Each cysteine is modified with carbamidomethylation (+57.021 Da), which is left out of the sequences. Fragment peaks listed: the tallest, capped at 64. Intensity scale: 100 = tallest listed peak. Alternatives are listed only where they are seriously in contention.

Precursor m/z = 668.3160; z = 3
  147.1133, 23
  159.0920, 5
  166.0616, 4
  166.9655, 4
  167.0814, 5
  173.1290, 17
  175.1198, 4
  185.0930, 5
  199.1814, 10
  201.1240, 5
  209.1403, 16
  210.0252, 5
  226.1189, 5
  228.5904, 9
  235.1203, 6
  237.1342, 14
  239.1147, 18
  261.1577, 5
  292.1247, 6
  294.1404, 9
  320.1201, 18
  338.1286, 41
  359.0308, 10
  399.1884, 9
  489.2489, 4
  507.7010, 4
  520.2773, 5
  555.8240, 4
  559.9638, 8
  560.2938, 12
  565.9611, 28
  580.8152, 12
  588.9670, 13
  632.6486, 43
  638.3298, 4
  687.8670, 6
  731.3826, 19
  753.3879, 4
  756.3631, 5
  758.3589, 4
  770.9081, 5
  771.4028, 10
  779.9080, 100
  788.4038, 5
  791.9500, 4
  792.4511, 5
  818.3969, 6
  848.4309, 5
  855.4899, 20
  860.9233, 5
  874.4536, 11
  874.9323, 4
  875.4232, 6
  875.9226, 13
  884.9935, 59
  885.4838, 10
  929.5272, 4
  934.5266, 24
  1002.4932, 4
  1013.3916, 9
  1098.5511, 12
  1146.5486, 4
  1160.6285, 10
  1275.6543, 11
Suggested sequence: M[Oxidation]CHPSVDGFTPRLPMNK (0.99)
Mods: oxidation on M1; Elemental formula: C85H135N25O25S3; Error: +1.9 ppm; Explained intensity: 36%; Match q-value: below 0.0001; Source protein: Carbamoyl-phosphate synthase [ammonia], mitochondrial (Cps1, Q8C196); Location: 815-831; Organism: Mus musculus; Observed mass: 2001.926 Da; Residues whose order the peaks leave open: M1-C2, G8-T10, P11-L13, P14-M15
Interpreted peaks:
y1	147.11
y2	261.16
internal PSVD	399.19
y4	489.25
y14+++	520.28
y15+++	565.96
y10++	580.82
y11++	638.33
y12++	687.87
y13++	731.38
y14-H2O++	770.91
y14-NH3++	771.40
y14++	779.91
y15++	848.43
y7	855.49
y10	1160.63
y11	1275.65

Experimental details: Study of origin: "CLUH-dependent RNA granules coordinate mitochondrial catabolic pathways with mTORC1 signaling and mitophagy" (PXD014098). Material from Mus musculus was analysed. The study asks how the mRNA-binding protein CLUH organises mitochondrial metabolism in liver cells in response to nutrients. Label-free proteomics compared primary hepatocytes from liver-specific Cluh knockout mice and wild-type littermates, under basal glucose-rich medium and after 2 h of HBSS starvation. Sample conditions: material: primary hepatocytes; genotype: liver-specific Cluh knockout. Digested with trypsin. The instrument was Q Exactive, and the fragmentation method was HCD.